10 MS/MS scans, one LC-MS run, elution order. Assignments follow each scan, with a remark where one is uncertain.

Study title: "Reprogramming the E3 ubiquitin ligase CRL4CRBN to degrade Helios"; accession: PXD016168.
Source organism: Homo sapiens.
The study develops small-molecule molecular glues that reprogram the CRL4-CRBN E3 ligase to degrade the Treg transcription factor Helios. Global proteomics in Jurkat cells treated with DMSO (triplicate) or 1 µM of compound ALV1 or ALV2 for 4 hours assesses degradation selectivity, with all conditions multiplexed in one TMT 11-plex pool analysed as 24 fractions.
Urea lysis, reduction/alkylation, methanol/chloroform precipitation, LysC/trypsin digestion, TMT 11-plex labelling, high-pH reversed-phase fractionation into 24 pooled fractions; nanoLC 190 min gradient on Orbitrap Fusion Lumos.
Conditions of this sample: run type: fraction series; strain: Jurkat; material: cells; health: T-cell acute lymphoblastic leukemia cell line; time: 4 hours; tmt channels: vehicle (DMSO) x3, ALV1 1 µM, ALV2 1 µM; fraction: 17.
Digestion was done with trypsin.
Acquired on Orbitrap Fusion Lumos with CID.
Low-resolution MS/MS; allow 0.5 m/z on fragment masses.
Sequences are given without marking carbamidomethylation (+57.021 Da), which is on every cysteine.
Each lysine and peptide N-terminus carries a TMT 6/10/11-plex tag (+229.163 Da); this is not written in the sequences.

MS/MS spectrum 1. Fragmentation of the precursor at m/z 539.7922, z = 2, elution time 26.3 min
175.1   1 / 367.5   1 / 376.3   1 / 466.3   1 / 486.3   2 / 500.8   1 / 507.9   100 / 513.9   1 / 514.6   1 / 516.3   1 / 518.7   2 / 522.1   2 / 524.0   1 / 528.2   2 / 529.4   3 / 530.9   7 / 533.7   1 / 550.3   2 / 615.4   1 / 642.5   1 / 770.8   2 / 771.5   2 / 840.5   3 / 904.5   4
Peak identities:
175.1,y1 +R
529.4,b3 +AVE
642.5,b4 +L
904.5,b6 +M[Oxidation]D
771.5,b5-H2O
530.9,precursor-H2O²⁺
What it could be:
  AVELM[Oxidation]DR, probability 90%

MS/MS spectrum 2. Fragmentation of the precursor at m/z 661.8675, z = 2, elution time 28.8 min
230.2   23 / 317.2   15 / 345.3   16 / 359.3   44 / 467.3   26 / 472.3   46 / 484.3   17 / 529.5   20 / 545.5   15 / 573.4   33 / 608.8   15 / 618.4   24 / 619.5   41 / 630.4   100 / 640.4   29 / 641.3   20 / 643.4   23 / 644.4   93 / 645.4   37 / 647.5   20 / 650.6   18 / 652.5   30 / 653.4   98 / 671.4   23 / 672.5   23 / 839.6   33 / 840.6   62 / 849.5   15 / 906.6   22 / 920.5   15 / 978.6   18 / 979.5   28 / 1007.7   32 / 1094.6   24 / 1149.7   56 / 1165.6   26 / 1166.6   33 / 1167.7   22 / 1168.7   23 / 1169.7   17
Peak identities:
484.3,y4
652.5,y6 +PA
317.2,b1 +S
671.4,b5
839.6,b7 +PA
467.3,y4-NH3
643.4,a5
What it could be:
  STGPVPAPPDR, probability 90%

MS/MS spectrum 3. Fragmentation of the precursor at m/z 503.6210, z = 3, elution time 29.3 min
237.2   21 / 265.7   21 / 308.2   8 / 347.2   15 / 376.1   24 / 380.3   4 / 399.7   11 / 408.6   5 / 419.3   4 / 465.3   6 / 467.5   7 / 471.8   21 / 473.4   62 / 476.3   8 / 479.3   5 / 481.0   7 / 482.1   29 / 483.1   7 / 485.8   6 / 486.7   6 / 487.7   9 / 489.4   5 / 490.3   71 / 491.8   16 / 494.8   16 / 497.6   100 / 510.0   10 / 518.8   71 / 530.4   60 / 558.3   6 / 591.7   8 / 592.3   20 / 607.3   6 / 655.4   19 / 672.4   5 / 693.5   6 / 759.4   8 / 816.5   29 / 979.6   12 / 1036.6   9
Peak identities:
473.4,y2 +PK
237.2,y2²⁺
530.4,y3 +G
265.7,y3²⁺
693.5,y4 +Y
347.2,y4²⁺
376.1,y5²⁺ +G
419.3,y6²⁺ +S
476.3,y7²⁺ +N
558.3,b3 +TVQ
672.4,b4 +N
759.4,b5 +S
380.3,b5²⁺
816.5,b6 +G
979.6,b7 +Y
490.3,b7²⁺
1036.6,b8 +G
518.8,b8²⁺
467.5,y7-H2O²⁺
655.4,b4-NH3
399.7,b6-H2O²⁺
510.0,b8-H2O²⁺
497.6,precursor-H2O³⁺
What it could be:
  TVQNSGYGPK, probability 99%

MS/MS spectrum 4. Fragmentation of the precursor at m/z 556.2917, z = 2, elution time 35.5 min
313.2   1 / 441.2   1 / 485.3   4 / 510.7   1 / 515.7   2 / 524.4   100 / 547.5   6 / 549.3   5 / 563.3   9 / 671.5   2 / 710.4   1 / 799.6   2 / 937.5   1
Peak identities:
549.3,y4
563.3,b3 +AFD
710.4,b4 +M[Oxidation]
937.5,b6 +IN
547.5,precursor-H2O²⁺
What it could be:
  AFDM[Oxidation]INR, probability 90%

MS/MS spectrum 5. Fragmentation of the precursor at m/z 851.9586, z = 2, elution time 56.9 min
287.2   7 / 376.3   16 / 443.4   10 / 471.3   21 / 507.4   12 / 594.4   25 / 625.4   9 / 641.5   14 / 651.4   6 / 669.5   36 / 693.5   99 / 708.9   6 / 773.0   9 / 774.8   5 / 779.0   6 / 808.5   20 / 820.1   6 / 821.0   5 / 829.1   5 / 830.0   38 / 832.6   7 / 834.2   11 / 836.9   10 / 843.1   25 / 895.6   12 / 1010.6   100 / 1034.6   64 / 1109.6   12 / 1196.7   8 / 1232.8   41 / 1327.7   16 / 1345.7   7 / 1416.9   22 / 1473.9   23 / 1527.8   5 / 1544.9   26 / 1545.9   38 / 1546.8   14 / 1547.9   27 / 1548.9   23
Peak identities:
376.3,y1 +K
507.4,y2 +M
594.4,y3 +S
693.5,y4 +V
808.5,y5 +D
1034.6,y7 +PE
1232.8,y9 +PT
1416.9,y11 +PS
708.9,y11²⁺
287.2,b1 +G
471.3,b3 +PS
669.5,b5 +PT
895.6,b7 +PE
1010.6,b8 +D
1109.6,b9 +V
1196.7,b10 +S
1327.7,b11 +M
651.4,b5-H2O
443.4,a3
641.5,a5
843.1,precursor-H2O²⁺
What it could be:
  GPSPTPEDVSMK, probability 99%

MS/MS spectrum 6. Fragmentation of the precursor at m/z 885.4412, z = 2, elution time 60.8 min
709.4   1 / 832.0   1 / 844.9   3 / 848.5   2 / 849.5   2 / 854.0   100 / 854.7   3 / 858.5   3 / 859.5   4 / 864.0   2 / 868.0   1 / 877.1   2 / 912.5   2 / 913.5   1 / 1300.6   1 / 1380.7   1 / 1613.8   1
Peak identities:
858.5,b8
What it could be:
  AGLGSAGDM[Oxidation]TLSMTGR, probability 30%
  AGLGSAGDMTLSM[Oxidation]TGR, probability 25%
Too few site-determining ions to place the modification firmly.

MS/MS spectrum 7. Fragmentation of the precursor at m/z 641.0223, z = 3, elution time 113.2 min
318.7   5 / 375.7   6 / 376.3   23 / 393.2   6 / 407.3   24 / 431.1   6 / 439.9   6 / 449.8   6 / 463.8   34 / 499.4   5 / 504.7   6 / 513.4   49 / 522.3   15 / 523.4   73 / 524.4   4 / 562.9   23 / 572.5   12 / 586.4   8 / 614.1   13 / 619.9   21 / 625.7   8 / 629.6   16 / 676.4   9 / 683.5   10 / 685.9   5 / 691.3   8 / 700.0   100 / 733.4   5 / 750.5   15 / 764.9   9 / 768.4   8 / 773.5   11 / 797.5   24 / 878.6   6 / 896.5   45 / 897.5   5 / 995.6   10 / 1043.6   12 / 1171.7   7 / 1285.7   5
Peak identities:
376.3,y1 +K
523.4,y2 +F
683.5,y3 +C
797.5,y4 +N
896.5,y5 +V
995.6,y6 +V
676.4,b4
407.3,b5²⁺ +H
463.8,b6²⁺ +L
513.4,b7²⁺ +V
562.9,b8²⁺ +V
619.9,b9²⁺ +N
700.0,b10²⁺ +C
773.5,b11²⁺ +F
878.6,y5-H2O
524.4,y2 isotope
897.5,y5 isotope
What it could be:
  GQNFHLVVNCFK, probability 99%

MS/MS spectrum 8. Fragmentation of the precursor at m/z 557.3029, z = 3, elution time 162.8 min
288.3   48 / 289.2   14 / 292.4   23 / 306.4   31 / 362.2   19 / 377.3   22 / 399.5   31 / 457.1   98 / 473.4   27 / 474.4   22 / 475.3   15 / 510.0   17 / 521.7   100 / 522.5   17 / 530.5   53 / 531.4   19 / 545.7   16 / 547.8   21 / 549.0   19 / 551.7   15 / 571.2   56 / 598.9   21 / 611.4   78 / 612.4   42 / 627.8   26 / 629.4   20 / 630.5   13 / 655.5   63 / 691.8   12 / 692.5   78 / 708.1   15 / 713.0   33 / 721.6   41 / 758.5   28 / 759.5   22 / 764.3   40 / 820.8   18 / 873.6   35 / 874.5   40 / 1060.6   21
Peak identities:
288.3,y2 +LR
629.4,y5 +VLE
758.5,y6 +E
873.6,y7 +D
598.9,y9²⁺ +HW
377.3,b1 +F
611.4,b3 +PH
306.4,b3²⁺
399.5,b4²⁺ +W
457.1,b5²⁺ +D
571.2,b7²⁺ +EV
627.8,b8²⁺ +L
691.8,b9²⁺ +E
530.5,y8²⁺ or y4
551.7,precursor-H2O³⁺
What it could be:
  FPHWDEVLELR, probability 99%

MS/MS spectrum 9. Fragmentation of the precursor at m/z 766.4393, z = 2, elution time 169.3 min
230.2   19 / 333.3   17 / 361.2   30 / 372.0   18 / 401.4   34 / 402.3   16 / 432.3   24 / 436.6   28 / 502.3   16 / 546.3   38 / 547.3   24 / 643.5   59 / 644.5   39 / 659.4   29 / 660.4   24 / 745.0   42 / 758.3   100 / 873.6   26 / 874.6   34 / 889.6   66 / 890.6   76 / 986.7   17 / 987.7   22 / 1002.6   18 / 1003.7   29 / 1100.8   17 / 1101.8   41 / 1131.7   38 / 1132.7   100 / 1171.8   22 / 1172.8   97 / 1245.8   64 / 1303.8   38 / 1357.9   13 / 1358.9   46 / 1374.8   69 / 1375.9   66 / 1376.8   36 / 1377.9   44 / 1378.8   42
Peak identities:
401.4,y3 +LIR
643.5,y5 +LE
873.6,y7 +TE
986.7,y8 +L
1100.8,y9 +N
1171.8,y10 +A
361.2,b1 +M
432.3,b2 +A
546.3,b3 +N
659.4,b4 +L
889.6,b6 +TE
1002.6,b7 +L
1131.7,b8 +E
1357.9,b10 +LI
333.3,a1
758.3,precursor-NH3²⁺
What it could be:
  MANLTELELIR, probability 99%

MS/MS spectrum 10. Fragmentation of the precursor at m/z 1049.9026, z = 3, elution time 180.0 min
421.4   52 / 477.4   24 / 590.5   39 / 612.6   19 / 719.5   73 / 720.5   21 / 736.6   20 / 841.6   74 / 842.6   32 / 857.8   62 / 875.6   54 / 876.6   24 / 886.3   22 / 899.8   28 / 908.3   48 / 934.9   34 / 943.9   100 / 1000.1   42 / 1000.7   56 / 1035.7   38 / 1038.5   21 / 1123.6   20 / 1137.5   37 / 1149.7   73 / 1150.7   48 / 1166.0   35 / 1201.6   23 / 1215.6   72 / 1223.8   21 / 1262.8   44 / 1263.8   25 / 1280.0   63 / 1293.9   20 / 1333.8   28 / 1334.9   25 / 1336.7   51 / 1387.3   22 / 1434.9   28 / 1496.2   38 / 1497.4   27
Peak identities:
477.4,y2 +TK
590.5,y3 +L
719.5,y4 +E
875.6,y6 +GV
1035.7,y7 +C
1149.7,y8 +N
1262.8,y9 +L
1333.8,y10 +A
1434.9,y11 +T
841.6,b5
421.4,b5²⁺
1223.8,b9
612.6,b9²⁺
736.6,b11²⁺ +TF
857.8,b14²⁺ +GGQ
908.3,b15²⁺ +T
943.9,b16²⁺ +A
1000.1,b17²⁺ +L
1137.5,b19²⁺ +NC
1166.0,b20²⁺ +G
1215.6,b21²⁺ +V
1280.0,b22²⁺ +E
1336.7,b23²⁺ +L
720.5,y4 isotope
842.6,b5 isotope
876.6,y6 isotope
1150.7,y8 isotope
1263.8,y9 isotope
1334.9,y10 isotope
What it could be:
  NERPDGVLLTFGGQTALNCGVELTK, probability 99%